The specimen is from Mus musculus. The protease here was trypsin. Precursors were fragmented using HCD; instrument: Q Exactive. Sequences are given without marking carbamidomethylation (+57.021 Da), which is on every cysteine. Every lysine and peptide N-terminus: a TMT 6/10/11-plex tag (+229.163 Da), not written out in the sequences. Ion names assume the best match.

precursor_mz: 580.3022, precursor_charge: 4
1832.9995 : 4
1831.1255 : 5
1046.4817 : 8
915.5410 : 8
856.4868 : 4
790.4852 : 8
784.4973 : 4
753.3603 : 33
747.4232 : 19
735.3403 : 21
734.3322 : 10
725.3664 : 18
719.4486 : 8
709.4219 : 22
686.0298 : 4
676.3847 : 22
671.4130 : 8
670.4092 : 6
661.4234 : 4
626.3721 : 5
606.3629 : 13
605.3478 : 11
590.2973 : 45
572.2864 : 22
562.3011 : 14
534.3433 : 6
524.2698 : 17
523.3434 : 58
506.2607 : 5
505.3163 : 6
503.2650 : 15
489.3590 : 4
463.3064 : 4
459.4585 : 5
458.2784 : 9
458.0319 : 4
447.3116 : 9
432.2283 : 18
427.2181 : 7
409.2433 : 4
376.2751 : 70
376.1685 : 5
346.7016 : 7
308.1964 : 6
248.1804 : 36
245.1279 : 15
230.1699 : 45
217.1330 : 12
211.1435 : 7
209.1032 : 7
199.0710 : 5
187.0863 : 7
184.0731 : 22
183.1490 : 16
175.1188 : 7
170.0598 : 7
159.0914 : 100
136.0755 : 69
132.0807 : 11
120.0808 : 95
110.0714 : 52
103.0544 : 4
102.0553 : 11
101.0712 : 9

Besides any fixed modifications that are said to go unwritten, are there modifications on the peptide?
No reportable modification.

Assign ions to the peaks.
376.2751  y1
523.3434  y2
709.4219  y3
856.4868  y4
432.2283  b2
503.2650  b3
590.2973  b4
753.3603  b5
346.7016  y3-NH3 2+
572.2864  b4-H2O
562.3011  a4
725.3664  a5
183.1490  int PI-CO
211.1435  int PI
308.1964  int PPI
409.2433  int PPIT
427.2181  int PITD
524.2698  int PPITD
120.0808  immonium F
136.0755  immonium Y
159.0914  immonium W
230.1699  intact tag

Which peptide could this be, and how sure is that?
SDASYPPITDWFWFK - 0.99